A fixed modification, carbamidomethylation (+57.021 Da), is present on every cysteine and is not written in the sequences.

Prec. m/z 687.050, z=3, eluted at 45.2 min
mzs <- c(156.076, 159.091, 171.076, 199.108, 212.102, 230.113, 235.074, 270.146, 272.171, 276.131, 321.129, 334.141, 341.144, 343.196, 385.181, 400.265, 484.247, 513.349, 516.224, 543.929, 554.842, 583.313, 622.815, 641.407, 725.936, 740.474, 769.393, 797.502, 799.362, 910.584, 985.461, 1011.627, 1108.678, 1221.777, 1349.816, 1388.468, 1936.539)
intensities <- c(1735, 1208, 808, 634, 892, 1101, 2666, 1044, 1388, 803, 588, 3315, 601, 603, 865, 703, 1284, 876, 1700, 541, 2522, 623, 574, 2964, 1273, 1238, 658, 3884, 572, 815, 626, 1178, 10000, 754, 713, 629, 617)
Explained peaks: 171.076 b(2)-CH4SO, 199.108 PT internal, 212.102 QT-H2O internal, 230.113 QT internal, 235.074 b(2), 270.146 b(3)-CH4SO, 272.171 y(2), 276.131 FQ internal, 334.141 b(3), 343.196 TQL internal, 400.265 y(3), 513.349 y(4), 554.842 y(11)++, 641.407 y(6), 725.936 y(14)++, 740.474 y(7), 797.502 y(8), 910.584 y(9), 1011.627 y(10), 1108.678 y(11), 1349.816 y(13)
Best candidate: M[Oxidation]SVFQTQLPTLGVGALKPR
How sure: 0.99
PTMs: oxidation on M1
Chemical formula: C92H155N25O26S
Theoretical neutral mass: 2058.1296 Da
Share of listed intensity explained: 74%
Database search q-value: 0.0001
Protein: Protein transport protein Sec24A (SEC24A, O95486)
Position in protein: 634-652
Order taken from the database: M1-S2, F4-Q5, Q7-L8, G14-A15, P18-R19

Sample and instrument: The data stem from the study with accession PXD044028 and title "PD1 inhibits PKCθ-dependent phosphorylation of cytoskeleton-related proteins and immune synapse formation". This one is from Homo sapiens. CD4 T cells lysed in Triton buffer; anti-PKCθ immunoprecipitation on protein G beads; 1D SDS-PAGE, 6 gel regions in-gel trypsin digested; nanoLC C18 40 cm, Q Exactive Plus DDA top10 HCD; fractions merged in search. Recorded for this sample: material: primary CD4 T cells; extract: anti-PKCθ immunoprecipitation. Proteins were subjected to digestion with trypsin.